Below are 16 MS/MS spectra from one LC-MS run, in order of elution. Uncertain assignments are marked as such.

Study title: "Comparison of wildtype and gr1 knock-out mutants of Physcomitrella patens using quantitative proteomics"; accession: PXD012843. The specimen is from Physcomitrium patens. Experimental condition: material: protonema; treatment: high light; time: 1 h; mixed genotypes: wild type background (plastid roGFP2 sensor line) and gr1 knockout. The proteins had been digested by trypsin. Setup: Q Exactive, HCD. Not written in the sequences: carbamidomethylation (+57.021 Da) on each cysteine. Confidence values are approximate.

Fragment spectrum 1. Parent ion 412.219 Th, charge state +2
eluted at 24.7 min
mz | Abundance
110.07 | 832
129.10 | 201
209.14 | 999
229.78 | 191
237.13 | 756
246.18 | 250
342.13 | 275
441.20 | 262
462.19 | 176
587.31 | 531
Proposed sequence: HVPDEVK
P(correct): 0.30
Runners-up: something unlisted 0.70
Fragment annotation:
209.14 a2
110.07 imm. H
237.13 b2
587.31 y5
342.13 int PDE
441.20 int VPDE
246.18 y2
129.10 y1-H2O

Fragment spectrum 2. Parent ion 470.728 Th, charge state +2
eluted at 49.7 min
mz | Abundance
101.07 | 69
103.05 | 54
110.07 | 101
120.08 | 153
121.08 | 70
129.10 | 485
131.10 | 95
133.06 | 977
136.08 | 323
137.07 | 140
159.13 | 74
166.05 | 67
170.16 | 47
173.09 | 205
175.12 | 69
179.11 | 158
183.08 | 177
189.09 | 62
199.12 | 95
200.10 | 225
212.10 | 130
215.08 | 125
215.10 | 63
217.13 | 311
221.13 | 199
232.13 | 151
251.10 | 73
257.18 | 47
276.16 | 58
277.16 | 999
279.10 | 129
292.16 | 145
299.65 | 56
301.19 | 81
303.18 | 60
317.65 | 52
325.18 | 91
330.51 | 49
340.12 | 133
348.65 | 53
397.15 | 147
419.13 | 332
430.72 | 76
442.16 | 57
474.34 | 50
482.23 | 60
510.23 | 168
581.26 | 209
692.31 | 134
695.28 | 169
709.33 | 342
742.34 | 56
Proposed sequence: DSHGIAQVN
P(correct): 0.99
Share of listed intensity explained: 30%
Bonds covered: 6 of 8
Species: Physcomitrium patens
Fragment annotation:
133.06 y1
709.33 b7
581.26 b6
510.23 b5
232.13 y2
397.15 b4
692.31 b7-NH3
340.12 b3
110.07 imm. H
101.07 imm. Q
215.10 y2-NH3
482.23 a5

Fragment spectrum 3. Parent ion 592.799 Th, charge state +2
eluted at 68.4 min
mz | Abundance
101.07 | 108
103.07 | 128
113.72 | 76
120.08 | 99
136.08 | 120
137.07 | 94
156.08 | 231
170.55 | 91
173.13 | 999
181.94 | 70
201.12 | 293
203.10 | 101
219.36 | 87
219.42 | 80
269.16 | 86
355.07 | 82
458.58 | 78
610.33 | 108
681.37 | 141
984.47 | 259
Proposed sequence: TVDSTAGQGVLH
P(correct): 0.90
Share of listed intensity explained: 67%
Bonds covered: 5 of 11
Fragment annotation:
173.13 a2
201.12 b2
984.47 y10
156.08 y1
681.37 y7
101.07 imm. Q
610.33 y6
269.16 y2

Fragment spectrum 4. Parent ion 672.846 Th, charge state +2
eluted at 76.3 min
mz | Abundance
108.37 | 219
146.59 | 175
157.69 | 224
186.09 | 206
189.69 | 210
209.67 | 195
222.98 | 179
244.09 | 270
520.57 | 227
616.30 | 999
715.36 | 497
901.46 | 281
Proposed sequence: GSINASVVPENEK with an M+1 precursor
P(correct): 0.90
Share of listed intensity explained: 61%
Bonds covered: 3 of 12
Species: Physcomitrium patens
Fragment annotation:
616.30 y5
715.36 y6
901.46 y8
244.09 int EN
186.09 int NA

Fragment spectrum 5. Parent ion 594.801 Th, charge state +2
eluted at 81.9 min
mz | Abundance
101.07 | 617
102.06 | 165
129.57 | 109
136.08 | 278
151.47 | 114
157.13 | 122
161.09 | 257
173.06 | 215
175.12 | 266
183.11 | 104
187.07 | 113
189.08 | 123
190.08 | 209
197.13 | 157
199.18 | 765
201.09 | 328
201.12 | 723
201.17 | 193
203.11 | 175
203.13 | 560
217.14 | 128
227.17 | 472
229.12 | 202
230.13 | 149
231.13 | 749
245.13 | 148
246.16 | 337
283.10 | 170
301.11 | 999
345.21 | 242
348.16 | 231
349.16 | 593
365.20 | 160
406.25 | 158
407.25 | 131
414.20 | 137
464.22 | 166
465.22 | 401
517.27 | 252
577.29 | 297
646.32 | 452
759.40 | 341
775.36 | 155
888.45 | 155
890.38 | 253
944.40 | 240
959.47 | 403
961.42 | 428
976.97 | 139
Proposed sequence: EVAELEENVR with an M+1 precursor
P(correct): 0.99
Share of listed intensity explained: 21%
Bonds covered: 6 of 9
Species: Physcomitrium patens
Fragment annotation:
201.12 a2
646.32 y5
959.47 y8
759.40 y6
175.12 y1
517.27 y4
229.12 b2
102.06 a1
888.45 y7

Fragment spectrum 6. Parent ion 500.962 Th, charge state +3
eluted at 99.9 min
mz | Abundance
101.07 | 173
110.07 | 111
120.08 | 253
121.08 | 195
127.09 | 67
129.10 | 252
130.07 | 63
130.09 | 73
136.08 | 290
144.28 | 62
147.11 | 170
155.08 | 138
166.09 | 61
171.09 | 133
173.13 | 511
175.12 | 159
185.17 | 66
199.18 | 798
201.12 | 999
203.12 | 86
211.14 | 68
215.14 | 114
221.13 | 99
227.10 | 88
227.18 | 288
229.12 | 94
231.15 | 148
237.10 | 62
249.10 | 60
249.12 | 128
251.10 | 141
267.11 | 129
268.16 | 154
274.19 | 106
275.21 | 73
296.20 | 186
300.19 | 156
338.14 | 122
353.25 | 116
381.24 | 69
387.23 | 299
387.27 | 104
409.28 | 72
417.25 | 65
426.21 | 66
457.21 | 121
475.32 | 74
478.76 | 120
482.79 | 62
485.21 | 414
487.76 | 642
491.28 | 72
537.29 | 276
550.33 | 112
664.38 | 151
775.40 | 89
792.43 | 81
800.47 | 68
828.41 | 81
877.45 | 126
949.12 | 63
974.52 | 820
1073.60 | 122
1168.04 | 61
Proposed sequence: ILTVVPGTDESIKK with an M+1 precursor
P(correct): 0.99
Share of listed intensity explained: 38%
Bonds covered: 7 of 13
Species: Physcomitrium patens
Fragment annotation:
974.52 y9
199.18 a2
487.76 y9++
227.18 b2
537.29 y10++
129.10 y1-H2O
296.20 int VVP
147.11 y1
300.19 int TVV
877.45 y8
1073.60 y10
478.76 y9-H2O++
475.32 y4
275.21 y2
130.09 y1-NH3
409.28 b4-H2O

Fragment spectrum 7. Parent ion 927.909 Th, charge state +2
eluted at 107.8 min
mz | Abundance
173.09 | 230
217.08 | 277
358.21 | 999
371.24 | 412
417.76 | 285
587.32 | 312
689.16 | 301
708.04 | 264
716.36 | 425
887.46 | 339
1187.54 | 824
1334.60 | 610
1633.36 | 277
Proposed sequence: SSESEFGDEAVESEPVR with an M+1 precursor
P(correct): 0.90
Share of listed intensity explained: 51%
Bonds covered: 5 of 16
Species: Physcomitrium patens
Fragment annotation:
1187.54 y11
1334.60 y12
716.36 y6
371.24 y3
587.32 y5
217.08 int SE

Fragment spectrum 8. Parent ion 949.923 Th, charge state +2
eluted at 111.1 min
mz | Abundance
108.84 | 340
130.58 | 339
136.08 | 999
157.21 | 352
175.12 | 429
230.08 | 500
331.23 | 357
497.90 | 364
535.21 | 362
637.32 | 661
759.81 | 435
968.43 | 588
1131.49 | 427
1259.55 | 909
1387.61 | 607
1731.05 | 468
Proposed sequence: VTYM[+15.9949]QGAYDTDEGYIR with an M+1 precursor
P(correct): 0.90
Share of listed intensity explained: 57%
Bonds covered: 6 of 15
Species: Physcomitrium patens
Fragment annotation:
136.08 imm. Y
1259.55 y11
637.32 y5
1387.61 y12
968.43 y8
175.12 y1
1131.49 y9

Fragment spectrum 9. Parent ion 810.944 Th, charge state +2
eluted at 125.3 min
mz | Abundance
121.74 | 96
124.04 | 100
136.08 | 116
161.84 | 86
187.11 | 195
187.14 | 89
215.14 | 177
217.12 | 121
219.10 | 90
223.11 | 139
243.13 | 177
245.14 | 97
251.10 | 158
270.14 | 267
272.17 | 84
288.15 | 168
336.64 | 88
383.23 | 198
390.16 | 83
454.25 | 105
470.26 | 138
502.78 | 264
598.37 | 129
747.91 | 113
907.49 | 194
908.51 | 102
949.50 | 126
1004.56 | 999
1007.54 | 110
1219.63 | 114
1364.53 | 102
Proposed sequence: SVTLSQPPPDNVIPR with an M+1 precursor
P(correct): 0.99
Share of listed intensity explained: 62%
Bonds covered: 8 of 14
Species: Physcomitrium patens
Fragment annotation:
1004.56 y9
270.14 b3-H2O
502.78 y9++
383.23 b4-H2O
187.11 b2
907.49 b9
215.14 int TL
288.15 b3
470.26 b5-H2O
598.37 y5
1219.63 y11
454.25 y8++
187.14 int TL-CO
272.17 y2

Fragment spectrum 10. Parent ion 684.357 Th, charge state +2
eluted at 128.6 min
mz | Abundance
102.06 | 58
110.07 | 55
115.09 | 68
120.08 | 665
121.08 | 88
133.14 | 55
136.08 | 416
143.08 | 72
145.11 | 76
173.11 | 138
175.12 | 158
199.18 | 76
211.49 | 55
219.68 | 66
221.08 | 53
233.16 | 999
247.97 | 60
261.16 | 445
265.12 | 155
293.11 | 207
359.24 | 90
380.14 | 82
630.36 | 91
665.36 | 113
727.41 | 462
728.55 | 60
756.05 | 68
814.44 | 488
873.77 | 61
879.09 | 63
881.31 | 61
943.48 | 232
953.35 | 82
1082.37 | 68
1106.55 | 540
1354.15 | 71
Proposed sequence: FIYESPAAEIAR with an M+1 precursor
P(correct): 0.99
Share of listed intensity explained: 79%
Bonds covered: 7 of 11
Species: Physcomitrium patens
Fragment annotation:
233.16 a2
120.08 imm. F
1106.55 y10
814.44 y8
727.41 y7
261.16 b2
136.08 imm. Y
943.48 y9
293.11 int YE
175.12 y1
265.12 int YE-CO
630.36 y6
359.24 y3
380.14 int YES
143.08 int AA
115.09 int AA-CO
102.06 imm. E

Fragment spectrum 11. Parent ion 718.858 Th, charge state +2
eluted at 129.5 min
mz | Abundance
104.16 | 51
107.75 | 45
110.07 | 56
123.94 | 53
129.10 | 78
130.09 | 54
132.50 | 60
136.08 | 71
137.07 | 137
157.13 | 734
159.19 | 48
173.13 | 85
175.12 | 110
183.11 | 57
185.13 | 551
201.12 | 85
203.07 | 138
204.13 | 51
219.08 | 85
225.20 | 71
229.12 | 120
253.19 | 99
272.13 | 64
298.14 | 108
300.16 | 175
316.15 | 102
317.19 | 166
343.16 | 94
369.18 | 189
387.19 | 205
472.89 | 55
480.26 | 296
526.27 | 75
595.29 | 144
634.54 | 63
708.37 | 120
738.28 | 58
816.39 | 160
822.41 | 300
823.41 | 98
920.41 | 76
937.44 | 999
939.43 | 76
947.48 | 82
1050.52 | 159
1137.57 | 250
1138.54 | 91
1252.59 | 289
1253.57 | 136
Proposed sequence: ALDSLN[+0.9840]NLDYAAR
P(correct): 0.85
Runners-up: ALDSLNN[+0.9840]LDYAAR 0.10
The site of the modification is ambiguous.
Share of listed intensity explained: 72%
Bonds covered: 10 of 12
Species: Physcomitrium patens
Fragment annotation (top candidate):
937.44 y8
157.13 a2
185.13 b2
822.41 y7
480.26 y4
1252.59 y11
387.19 b4
369.18 b4-H2O
300.16 b3
317.19 y3
1050.52 y9
595.29 y5
203.07 int DS
229.12 int LD
708.37 y6
175.12 y1
298.14 int LDS-H2O
316.15 int LDS
201.12 int SL
173.13 int SL-CO
920.41 y8-NH3
939.43 b9-H2O
136.08 imm. Y
183.11 int SL-H2O

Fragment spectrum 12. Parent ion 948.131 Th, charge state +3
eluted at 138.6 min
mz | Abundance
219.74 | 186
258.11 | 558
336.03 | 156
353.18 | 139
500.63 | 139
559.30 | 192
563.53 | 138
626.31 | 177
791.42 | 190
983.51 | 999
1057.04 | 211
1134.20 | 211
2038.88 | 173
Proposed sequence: AADAGASDAFPEGTPEVGNVEVAKPVMGR
P(correct): 0.60
Runners-up: something unlisted 0.40
Fragment annotation:
983.51 y19++
258.11 b3
1057.04 y20++
559.30 y5
791.42 y15++

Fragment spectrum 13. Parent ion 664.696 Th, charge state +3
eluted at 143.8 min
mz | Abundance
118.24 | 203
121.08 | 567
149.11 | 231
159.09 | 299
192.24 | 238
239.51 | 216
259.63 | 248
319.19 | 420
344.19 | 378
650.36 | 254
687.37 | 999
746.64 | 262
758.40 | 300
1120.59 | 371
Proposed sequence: TGHLQILWGNLAPEGSVAK with an M+1 precursor
P(correct): 0.60
Runners-up: something unlisted 0.40
Fragment annotation:
687.37 y7
344.19 y7++
1120.59 b10
758.40 y8
159.09 imm. W
650.36 b6

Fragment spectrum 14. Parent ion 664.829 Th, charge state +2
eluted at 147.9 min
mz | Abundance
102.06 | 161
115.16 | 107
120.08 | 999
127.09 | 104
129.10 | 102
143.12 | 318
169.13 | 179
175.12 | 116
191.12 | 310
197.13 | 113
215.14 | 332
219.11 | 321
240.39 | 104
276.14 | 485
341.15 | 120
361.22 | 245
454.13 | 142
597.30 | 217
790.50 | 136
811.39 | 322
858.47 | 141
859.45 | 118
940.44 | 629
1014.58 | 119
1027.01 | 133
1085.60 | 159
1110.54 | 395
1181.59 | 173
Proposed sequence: FAGIEDVFTSSR
P(correct): 0.99
Share of listed intensity explained: 61%
Bonds covered: 7 of 11
Fragment annotation:
120.08 imm. F
940.44 y8
276.14 b3
1110.54 y10
811.39 y7
219.11 b2
191.12 a2
597.30 y5
1181.59 y11
102.06 imm. E
175.12 y1

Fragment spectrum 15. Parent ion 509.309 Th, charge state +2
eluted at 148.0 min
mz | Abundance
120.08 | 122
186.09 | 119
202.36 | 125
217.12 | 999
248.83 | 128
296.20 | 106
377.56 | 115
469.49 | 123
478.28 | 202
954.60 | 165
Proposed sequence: HLNLPILPT
P(correct): 0.65
Runners-up: something unlisted 0.35
Fragment annotation:
217.12 y2
478.28 b4

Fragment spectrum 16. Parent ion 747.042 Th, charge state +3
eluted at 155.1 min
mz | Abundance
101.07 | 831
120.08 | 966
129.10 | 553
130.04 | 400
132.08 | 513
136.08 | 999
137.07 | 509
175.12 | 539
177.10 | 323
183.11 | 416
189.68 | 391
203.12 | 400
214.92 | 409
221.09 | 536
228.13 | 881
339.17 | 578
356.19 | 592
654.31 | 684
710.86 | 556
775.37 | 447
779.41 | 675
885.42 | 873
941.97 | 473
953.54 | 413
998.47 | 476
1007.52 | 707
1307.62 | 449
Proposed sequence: LNQLGYEIDGQDLDDVFKR with an M+1 precursor
P(correct): 0.99
Share of listed intensity explained: 69%
Bonds covered: 9 of 18
Species: Physcomitrium patens
Fragment annotation:
136.08 imm. Y
120.08 imm. F
228.13 b2
885.42 y15++
101.07 imm. Q
1007.52 y8
654.31 y11++
779.41 y6
356.19 b3
339.17 b3-NH3
710.86 y12++
175.12 y1
221.09 int GY
941.97 y16++
1307.62 y11
775.37 y13++